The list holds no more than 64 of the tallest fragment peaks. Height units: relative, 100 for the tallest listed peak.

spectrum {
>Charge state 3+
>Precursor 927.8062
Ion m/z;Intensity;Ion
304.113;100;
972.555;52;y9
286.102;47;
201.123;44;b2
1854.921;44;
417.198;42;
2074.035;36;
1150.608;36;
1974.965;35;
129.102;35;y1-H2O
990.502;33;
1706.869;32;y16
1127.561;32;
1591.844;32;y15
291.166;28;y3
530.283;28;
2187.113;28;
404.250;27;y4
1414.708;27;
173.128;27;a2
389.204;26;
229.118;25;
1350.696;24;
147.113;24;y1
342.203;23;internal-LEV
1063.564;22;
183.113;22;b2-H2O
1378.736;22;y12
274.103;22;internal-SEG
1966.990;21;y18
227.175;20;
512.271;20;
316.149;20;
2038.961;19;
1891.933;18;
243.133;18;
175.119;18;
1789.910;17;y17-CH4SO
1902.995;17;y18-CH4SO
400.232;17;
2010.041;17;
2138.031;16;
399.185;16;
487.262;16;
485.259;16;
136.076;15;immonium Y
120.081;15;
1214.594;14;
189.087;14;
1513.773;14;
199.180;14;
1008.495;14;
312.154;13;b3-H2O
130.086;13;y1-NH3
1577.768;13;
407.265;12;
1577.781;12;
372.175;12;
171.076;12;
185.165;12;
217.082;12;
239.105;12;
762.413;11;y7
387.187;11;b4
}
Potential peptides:
1) LSEGSLEVIM[+15.9949]N[+0.9840]GGVYDKPIMQVLGSK: high, 90%
Molecular formula: C121H201N29O41S2
Calculated monoisotopic mass: 2780.3976 Da
Precursor mass error: -0.3 ppm
Explained intensity: 34%
From protein: Replication protein A subunit (SFRICE_006183, A0A2H1WY01)
Taxon: Spodoptera frugiperda
Neutral mass: 2780.397 Da

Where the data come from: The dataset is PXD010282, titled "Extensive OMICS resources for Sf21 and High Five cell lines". The study covers Spodoptera frugiperda and Trichoplusia ni. Sample conditions: strain: Sf21; material: cells; extract: tryptic peptides, high pH reversed-phase prefractionated; method: MaxQuant Andromeda peak list, HCD FTMS. Enzyme: trypsin. Processing: isotope clusters collapsed and converted to charge 1; other peaks left as measured.